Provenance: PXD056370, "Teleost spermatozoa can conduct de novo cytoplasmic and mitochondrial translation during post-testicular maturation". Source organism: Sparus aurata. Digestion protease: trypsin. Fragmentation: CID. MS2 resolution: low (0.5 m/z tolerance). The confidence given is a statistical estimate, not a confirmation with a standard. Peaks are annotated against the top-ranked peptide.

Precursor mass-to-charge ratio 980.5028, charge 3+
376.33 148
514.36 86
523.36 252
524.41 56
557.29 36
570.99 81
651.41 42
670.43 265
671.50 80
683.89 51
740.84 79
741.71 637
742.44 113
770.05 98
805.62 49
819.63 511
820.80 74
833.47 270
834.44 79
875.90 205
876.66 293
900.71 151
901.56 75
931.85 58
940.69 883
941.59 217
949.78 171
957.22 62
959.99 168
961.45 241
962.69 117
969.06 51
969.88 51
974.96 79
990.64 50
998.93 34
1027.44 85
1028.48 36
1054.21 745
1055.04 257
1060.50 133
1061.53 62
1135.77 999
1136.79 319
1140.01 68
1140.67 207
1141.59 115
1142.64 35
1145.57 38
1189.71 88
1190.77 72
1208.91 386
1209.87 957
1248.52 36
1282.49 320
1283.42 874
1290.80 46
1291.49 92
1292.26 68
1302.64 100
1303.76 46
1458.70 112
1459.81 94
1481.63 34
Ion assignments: y1 at 376.33 | b3 at 514.36 | y2 at 523.36 | y2 isotope at 524.41 | b8++ at 570.99 | b4 at 651.41 | y3 at 670.43 | y3 isotope at 671.50 | b10++ at 683.89 | b11++ at 741.71 | b12++ at 770.05 | b13++ at 819.63 | y4 at 833.47 | y4 isotope at 834.44 | b14++ at 875.90 | y13++ at 900.71 | b15++ at 940.69 | y14++ at 957.22 | y5 at 961.45 | b7 at 1027.44 | b7 isotope at 1028.48 | b17++ at 1054.21 | y6 at 1060.50 | y6 isotope at 1061.53 | b18++ at 1135.77 | b8 at 1140.67 | b8 isotope at 1141.59 | y17++ at 1145.57 | y7 at 1189.71 | y7 isotope at 1190.77 | b19++ at 1208.91 | b20++ at 1282.49 | y8 at 1302.64 | y8 isotope at 1303.76 | y10 at 1458.70 | y10 isotope at 1459.81 | b11 at 1481.63
Sequence: [+229.1629]-NAVHC[+57.0215]TDLPEDGVLEVQYFFK[+229.1629]
Match confidence: 0.99
Alternative assignments: -
Mods: a TMT 6/10/11-plex tag on the N-terminus, carbamidomethylation on C5 and a TMT 6/10/11-plex tag on K21; Chemical formula: C128[13C]8H205N29[15N]2O39S; Error: -2.6 ppm; Intensity explained: 64%; Bonds covered: 15 of 20; Organism: Sparus aurata; Measured neutral mass: 2938.487 Da; Order not fixed by the main ion series: N1-V3, C5-D7, P9-E10